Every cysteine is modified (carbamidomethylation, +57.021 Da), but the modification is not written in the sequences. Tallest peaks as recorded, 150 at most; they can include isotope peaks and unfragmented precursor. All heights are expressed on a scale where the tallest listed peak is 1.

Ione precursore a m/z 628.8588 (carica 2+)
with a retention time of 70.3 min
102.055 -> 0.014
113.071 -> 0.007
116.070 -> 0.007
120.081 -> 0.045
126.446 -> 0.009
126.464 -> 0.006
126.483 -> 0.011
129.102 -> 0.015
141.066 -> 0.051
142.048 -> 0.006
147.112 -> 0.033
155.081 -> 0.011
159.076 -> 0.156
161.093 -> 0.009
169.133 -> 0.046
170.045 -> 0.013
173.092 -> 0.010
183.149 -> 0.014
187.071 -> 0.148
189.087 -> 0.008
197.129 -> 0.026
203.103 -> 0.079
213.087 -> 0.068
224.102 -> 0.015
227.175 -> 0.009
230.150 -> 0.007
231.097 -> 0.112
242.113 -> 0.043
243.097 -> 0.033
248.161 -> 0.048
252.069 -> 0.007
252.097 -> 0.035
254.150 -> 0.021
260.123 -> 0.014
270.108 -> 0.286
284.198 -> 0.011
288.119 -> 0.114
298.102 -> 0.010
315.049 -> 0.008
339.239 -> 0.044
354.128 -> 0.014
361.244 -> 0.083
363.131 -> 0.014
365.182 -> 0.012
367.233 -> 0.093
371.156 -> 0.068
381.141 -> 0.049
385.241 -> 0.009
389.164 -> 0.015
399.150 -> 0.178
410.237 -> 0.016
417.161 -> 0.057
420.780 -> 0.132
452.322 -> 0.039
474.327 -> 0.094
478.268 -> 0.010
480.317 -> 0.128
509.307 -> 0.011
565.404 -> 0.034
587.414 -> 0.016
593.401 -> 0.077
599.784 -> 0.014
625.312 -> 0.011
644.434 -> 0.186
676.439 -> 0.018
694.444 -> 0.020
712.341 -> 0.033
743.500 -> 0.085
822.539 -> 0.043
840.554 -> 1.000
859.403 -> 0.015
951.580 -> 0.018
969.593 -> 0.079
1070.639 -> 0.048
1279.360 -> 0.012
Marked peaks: 147.112 is y(1), 248.161 is y(2), 361.244 is y(3), 474.327 is y(4), 587.414 is y(5), 644.434 is y(6), 743.500 is y(7), 840.554 is y(8), 420.780 is y(8) 2+, 969.593 is y(9), 1070.639 is y(10), 187.071 is b(2), 288.119 is b(3), 417.161 is b(4), 129.102 is y(1)-H2O, 230.150 is y(2)-H2O, 822.539 is y(8)-H2O, 951.580 is y(9)-H2O, 170.045 is b(2)-NH3, 270.108 is b(3)-H2O, 399.150 is b(4)-H2O, 159.076 is a(2), 260.123 is a(3), 389.164 is a(4), 155.081 is internal AT-H2O, 169.133 is internal PV-CO, 173.092 is internal AT, 197.129 is internal PV, 203.103 is internal TE-CO, 213.087 is internal TE-H2O, 227.175 is internal LI, 231.097 is internal TE, 254.150 is internal PVG, 284.198 is internal GLI, 367.233 is internal PVGL, 480.317 is internal PVGLI, 593.401 is internal PVGLIL, 102.055 is immonium E
Hits:
#1 N[Deamidated]ATEPVGLILTK [95%]
Mods: deamidation on N1; Elemental formula: C56H97N13O19; Monoisotopic mass: 1255.7024 Da; Precursor error: +0.5 ppm; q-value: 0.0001; Protein match: UDP-N-acetylglucosamine diphosphorylase (SMACR_12608, A0A8S9A7S6); Protein positions: 293-304; Neutral mass: 1255.703 Da

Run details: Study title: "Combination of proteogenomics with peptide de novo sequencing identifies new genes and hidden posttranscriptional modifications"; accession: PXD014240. Organism(s): Sordaria macrospora. Sample details: strain: R19027 (wild type); genotype: wild type; genome: PRJNA391581; material: mycelium; time: 7 days; medium: BMM liquid medium; method: trypsin digestion, pH 8. Proteins were proteolysed with trypsin.